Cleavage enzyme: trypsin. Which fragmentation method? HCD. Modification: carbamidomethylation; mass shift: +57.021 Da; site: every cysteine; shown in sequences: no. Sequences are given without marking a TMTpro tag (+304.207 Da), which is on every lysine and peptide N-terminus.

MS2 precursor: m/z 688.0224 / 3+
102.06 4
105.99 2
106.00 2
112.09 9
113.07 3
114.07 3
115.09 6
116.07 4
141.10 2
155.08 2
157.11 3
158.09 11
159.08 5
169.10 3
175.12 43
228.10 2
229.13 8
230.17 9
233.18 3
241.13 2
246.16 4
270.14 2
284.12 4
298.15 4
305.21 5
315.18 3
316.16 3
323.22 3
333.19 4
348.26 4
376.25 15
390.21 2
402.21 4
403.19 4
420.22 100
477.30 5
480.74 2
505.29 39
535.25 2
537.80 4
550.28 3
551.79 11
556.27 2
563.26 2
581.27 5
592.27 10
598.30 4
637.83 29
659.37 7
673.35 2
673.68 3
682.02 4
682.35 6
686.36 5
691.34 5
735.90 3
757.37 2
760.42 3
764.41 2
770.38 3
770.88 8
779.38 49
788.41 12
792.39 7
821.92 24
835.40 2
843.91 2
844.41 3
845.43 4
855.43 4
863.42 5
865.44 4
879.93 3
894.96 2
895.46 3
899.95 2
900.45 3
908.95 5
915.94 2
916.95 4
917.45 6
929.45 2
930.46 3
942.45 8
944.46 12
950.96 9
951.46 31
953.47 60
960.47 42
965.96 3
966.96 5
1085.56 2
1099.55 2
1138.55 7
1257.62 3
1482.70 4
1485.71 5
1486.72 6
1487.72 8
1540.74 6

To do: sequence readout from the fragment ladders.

Precursor m/z = 688.0224, charge = 3+, neutral mass = 2061.045 Da.

Stepping through the y ions from the C-terminus, beginning from water plus a proton (19.018):
y1 175.12: +156.10 = R
y2 246.16: +71.04 = A
y3 333.19: +87.03 = S
y4 420.22: +87.03 = S
y5 535.25: +115.03 = D
y6 592.27: +57.02 = G
y7 691.34: +99.07 = V
y8 792.39: +101.05 = T
y9 863.42: +71.03 = A
y10 960.47: +97.05 = P
Beyond the last y ion, up to the whole peptide (MH+): 1101.58 = a gap of unknown composition

b series from the N-terminal end, starting value H+ (1.007):
b1 376.25: +375.24 = A with the terminal +304.21
b2 505.29: +129.04 = E
b4 659.37: +154.08 = perhaps G + P (order unknown)
b5 788.41: +129.04 = E
b6 845.43: +57.02 = G

Joining the ladders at b 845.43 and y 960.47: 257.16 = perhaps R + T (order unknown)

Result: AE<gap 154.08>EG<gap 257.16>PATVGDSSAR, incomplete where a mass is shown.

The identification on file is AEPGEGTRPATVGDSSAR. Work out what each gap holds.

PG weighs 154.074, for the gap of 154.08.
TR weighs 257.149, for the gap of 257.16.
Calculated mass 2061.041 Da; observed 2061.045 Da.

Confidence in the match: firm, 99%
Fragment assignments:
m/z 102.06: Imm-E
m/z 112.09: Imm-R-NH3
m/z 141.10: int. PA-CO
m/z 155.08: int. PG
m/z 157.11: y1-H2O
m/z 158.09: y1-NH3
m/z 159.08: int. GT
m/z 169.10: int. PA
m/z 175.12: y1
m/z 229.13: y2-NH3
m/z 246.16: y2
m/z 270.14: int. PAT
m/z 284.12: int. EPG
m/z 305.21: cleaved tag
m/z 315.18: y3-H2O
m/z 316.16: y3-NH3
m/z 333.19: y3
m/z 348.26: a1
m/z 376.25: b1
m/z 402.21: y4-H2O
m/z 403.19: y4-NH3
m/z 420.22: y4
m/z 477.30: a2
m/z 480.74: y10++
m/z 505.29: b2
m/z 535.25: y5
m/z 550.28: y11-NH3++
m/z 551.79: b8++
m/z 592.27: y6
m/z 598.30: int. PGEGTR
m/z 637.83: y13++
m/z 659.37: b4
m/z 682.02: prec-H2O+++
m/z 682.35: prec-H2O+++ iso1
m/z 686.36: b11++
m/z 691.34: y7
m/z 735.90: b12++
m/z 760.42: a5
m/z 764.41: b13++
m/z 770.38: y16-H2O++
m/z 770.88: y16-NH3++
m/z 779.38: y16++
m/z 788.41: b5
m/z 792.39: y8
m/z 821.92: b14++
m/z 835.40: y17-NH3++
m/z 843.91: y17++
m/z 844.41: y17++ iso1
m/z 845.43: b6
m/z 863.42: y9
m/z 865.44: b15++
m/z 899.95: b16-H2O++
m/z 900.45: b16-NH3++
m/z 908.95: b16++
m/z 960.47: y10
m/z 1085.56: b8-NH3
m/z 1099.55: y11-NH3
m/z 1257.62: y13-NH3
m/z 1540.74: y16-NH3